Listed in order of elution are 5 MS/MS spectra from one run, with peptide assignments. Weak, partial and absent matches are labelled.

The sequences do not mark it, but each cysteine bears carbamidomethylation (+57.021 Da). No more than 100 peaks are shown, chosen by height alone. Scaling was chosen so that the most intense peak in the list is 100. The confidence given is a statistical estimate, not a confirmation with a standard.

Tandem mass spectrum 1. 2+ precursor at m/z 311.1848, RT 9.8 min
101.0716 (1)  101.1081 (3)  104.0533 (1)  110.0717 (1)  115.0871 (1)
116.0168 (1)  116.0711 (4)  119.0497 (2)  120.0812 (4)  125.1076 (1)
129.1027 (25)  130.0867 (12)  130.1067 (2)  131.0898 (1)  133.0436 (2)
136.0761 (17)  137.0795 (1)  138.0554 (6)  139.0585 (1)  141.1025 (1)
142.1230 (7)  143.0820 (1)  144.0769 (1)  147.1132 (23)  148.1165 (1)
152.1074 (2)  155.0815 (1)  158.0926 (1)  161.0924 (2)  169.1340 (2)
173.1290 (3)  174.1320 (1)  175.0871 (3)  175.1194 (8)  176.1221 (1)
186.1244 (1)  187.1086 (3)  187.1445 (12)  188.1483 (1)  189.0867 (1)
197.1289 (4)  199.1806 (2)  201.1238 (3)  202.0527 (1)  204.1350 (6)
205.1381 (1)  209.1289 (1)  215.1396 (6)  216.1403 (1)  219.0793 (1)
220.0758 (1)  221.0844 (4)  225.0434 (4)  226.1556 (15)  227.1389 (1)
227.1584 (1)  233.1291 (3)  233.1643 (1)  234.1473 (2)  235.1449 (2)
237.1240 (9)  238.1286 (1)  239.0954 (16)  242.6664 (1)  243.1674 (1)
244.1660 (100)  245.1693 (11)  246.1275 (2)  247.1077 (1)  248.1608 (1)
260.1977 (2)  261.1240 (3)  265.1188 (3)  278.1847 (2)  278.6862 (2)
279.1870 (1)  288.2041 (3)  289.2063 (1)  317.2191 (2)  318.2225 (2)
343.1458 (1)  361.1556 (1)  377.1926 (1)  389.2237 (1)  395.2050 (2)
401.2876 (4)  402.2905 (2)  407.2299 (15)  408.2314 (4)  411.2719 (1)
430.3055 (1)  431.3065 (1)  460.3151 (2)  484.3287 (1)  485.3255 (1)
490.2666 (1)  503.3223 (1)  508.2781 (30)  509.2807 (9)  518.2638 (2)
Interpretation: no confident match

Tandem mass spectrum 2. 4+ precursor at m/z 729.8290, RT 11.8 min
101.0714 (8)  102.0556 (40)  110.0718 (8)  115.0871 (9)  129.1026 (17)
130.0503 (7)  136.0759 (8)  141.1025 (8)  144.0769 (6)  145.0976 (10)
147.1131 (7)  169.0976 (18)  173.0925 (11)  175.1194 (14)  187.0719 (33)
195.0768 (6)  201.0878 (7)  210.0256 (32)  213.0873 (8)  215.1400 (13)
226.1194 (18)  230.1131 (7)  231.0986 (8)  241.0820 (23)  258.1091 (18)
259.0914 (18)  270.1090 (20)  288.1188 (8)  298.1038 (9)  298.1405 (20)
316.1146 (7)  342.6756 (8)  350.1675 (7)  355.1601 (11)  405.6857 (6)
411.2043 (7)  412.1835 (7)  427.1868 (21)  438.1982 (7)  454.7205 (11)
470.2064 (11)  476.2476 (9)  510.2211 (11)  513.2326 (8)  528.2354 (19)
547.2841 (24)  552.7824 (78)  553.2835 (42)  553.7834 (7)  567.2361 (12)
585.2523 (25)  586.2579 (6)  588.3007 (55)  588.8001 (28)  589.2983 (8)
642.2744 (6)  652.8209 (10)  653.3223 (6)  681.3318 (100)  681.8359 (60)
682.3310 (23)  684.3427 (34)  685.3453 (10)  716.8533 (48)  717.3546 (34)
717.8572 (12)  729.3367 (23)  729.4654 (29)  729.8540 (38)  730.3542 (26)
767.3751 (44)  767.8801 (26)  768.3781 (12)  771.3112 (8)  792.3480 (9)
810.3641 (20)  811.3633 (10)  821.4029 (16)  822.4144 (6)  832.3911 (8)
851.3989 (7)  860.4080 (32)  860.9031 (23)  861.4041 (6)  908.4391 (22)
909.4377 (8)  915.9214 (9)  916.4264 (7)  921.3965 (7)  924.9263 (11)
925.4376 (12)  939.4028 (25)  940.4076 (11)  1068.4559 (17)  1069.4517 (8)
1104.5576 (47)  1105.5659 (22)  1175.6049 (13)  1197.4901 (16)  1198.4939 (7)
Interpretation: no reliable match

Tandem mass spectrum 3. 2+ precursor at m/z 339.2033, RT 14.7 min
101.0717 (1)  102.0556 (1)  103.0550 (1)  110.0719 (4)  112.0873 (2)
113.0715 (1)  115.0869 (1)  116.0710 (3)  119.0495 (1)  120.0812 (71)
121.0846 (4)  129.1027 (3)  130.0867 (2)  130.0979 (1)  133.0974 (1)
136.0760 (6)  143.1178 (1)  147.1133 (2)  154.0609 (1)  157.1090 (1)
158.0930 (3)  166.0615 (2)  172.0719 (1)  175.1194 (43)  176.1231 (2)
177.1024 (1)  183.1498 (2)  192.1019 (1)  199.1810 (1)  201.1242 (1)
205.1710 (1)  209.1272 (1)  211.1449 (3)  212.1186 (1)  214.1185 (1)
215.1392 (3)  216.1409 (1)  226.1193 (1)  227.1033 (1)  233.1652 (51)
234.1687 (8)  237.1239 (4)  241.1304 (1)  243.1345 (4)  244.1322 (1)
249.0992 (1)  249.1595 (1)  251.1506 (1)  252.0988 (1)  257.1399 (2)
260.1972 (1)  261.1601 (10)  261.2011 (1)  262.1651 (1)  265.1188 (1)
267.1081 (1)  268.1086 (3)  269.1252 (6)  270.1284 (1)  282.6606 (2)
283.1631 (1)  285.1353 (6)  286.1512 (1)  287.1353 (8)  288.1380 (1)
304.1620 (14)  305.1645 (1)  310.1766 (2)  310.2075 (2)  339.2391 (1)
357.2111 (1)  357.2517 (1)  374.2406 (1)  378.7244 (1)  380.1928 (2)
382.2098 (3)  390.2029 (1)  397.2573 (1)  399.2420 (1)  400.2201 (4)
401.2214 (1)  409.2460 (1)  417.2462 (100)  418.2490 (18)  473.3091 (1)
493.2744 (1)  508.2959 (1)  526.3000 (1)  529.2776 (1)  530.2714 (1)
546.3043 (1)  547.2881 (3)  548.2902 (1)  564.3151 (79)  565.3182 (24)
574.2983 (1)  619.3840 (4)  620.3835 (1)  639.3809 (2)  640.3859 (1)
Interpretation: not identified

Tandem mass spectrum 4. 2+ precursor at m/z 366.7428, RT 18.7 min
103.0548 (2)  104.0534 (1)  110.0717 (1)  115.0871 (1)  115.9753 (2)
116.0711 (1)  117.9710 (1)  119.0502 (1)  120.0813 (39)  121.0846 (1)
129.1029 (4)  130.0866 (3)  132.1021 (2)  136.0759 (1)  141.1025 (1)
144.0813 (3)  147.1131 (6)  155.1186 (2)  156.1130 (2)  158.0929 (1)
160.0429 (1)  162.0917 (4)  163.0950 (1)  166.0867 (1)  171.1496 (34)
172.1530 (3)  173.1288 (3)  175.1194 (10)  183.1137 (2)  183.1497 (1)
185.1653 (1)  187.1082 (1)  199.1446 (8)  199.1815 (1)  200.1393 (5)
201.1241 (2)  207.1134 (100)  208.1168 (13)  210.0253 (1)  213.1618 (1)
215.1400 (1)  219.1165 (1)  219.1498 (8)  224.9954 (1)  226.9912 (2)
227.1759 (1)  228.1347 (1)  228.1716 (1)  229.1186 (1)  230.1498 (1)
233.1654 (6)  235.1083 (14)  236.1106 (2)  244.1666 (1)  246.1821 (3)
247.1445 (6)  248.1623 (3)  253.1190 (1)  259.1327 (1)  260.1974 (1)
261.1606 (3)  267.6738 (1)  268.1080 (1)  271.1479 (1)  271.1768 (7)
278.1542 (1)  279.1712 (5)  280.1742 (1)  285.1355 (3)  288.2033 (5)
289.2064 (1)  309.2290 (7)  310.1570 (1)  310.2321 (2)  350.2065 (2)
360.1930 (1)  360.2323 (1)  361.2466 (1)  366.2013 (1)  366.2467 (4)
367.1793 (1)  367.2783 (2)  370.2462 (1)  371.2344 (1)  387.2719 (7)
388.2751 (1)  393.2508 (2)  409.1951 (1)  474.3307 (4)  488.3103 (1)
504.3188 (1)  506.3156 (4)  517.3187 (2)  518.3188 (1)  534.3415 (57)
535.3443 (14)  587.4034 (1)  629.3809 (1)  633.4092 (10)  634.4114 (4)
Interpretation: not identified

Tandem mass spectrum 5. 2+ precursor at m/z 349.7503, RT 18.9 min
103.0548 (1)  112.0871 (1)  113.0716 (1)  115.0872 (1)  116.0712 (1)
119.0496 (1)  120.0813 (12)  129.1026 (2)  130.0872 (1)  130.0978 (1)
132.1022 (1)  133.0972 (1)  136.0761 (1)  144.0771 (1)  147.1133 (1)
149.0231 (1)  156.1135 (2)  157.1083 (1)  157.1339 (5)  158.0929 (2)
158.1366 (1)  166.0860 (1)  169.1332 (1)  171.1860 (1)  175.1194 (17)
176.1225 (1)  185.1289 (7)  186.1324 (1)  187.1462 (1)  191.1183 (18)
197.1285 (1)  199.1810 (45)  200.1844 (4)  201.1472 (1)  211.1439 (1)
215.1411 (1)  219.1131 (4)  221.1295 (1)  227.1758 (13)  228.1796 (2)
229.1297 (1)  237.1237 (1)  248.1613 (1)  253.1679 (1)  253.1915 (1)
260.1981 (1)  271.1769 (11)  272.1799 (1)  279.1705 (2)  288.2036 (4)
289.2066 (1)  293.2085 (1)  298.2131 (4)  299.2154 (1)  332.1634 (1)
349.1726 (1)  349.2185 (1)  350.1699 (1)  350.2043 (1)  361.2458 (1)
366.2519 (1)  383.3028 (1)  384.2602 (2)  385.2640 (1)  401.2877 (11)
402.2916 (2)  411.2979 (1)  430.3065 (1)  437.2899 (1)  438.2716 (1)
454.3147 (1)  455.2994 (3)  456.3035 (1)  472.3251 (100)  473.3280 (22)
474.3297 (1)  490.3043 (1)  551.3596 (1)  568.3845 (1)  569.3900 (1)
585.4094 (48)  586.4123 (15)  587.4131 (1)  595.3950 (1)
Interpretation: no confident match

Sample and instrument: The sample was obtained from Plasmodium falciparum 3D7. Sample conditions: strain: 3D7; material: gametocytes; extract: acid-extracted histones, in-gel digest. Protein digestion was performed with trypsin. For these measurements the instrument was Q Exactive Plus.